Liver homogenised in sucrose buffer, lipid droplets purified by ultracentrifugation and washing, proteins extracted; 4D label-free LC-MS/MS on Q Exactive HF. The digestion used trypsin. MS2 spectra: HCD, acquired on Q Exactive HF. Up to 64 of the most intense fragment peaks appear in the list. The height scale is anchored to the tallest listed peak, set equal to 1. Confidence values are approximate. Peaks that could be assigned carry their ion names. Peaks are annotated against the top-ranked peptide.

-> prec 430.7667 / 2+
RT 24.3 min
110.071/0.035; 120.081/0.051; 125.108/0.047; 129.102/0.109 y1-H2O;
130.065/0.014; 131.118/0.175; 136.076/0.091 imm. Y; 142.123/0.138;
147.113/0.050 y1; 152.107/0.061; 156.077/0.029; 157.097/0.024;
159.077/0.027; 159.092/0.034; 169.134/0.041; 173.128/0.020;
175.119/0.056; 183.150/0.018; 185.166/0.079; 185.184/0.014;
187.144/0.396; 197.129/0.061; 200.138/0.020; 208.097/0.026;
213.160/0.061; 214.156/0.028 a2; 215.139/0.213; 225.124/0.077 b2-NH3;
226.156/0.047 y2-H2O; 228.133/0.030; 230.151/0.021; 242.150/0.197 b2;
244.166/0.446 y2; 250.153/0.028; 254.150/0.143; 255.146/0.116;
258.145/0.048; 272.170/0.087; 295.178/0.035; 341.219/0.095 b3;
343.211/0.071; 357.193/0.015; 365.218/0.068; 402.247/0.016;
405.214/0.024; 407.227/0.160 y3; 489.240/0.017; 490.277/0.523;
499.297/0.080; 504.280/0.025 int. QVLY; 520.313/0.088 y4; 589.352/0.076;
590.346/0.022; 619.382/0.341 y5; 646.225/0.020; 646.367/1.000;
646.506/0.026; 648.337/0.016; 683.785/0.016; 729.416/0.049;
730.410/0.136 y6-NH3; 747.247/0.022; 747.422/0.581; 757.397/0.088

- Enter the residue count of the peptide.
  Residue count: 7.

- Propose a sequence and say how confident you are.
  IQVLYPK
Match confidence: very high, 98%

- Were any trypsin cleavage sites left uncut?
  None.